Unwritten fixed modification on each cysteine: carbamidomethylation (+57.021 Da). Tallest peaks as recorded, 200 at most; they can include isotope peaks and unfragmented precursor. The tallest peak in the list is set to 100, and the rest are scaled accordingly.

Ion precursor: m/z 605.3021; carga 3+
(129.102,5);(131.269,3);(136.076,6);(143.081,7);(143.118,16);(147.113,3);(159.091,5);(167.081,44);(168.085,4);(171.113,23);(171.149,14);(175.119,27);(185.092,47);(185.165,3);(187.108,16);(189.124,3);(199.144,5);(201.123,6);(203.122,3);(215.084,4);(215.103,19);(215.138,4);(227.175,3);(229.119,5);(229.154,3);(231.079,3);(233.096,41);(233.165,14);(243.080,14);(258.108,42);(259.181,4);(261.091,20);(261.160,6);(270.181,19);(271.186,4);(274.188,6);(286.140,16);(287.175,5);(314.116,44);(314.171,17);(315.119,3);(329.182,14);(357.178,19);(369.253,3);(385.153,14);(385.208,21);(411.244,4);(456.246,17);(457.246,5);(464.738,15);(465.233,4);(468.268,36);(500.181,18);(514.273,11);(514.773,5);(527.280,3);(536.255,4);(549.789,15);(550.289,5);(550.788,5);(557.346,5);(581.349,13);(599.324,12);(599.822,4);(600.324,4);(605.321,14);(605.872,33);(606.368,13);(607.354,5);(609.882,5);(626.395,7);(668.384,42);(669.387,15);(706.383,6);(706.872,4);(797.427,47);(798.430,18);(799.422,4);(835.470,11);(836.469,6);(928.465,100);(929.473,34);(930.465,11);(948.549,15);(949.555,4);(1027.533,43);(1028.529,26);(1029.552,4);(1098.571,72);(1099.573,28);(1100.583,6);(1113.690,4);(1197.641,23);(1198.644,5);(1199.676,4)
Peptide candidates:
- EMAADVVAVMESLGHVR (99%)
Mods: none
Mass error: -1.0 ppm
Bond coverage: 12 of 16
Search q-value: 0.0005
Ion assignments:
143.081  internal AA
143.118  internal VA-CO
171.113  internal VA
171.149  internal VV-CO
175.119  y1
187.108  internal DV-CO
199.144  internal VV
201.123  internal SL
215.103  internal DV
233.096  a2
243.080  b2-H2O
258.108  internal AAD
261.091  b2
270.181  internal VVA
271.186  internal VVA isotope
274.188  y2
286.140  internal ADV
314.116  b3-H2O
314.171  internal DVV
315.119  b3-H2O isotope
357.178  internal AADV
385.153  b4-H2O
385.208  internal ADVV
411.244  y3
464.738  y8²⁺
468.268  y4
500.181  b5-H2O
514.273  y9²⁺
514.773  y9²⁺ isotope
549.789  y10²⁺
550.289  y10²⁺ isotope
550.788  y10²⁺ 2nd isotope
581.349  y5
599.324  y11²⁺
599.822  y11²⁺ isotope
600.324  y11²⁺ 2nd isotope
668.384  y6
669.387  y6 isotope
797.427  y7
798.430  y7 isotope
928.465  y8
929.473  y8 isotope
1027.533  y9
1028.529  y9 isotope
1098.571  y10
1099.573  y10 isotope
1100.583  y10 2nd isotope
1197.641  y11
1198.644  y11 isotope

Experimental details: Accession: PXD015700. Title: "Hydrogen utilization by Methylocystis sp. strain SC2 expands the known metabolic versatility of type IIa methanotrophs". Organism(s): Methylocystis hydrogenophila. Sample details: strain: SC2; material: cells. Proteins were subjected to digestion with trypsin. The mass spectrometer was Q Exactive.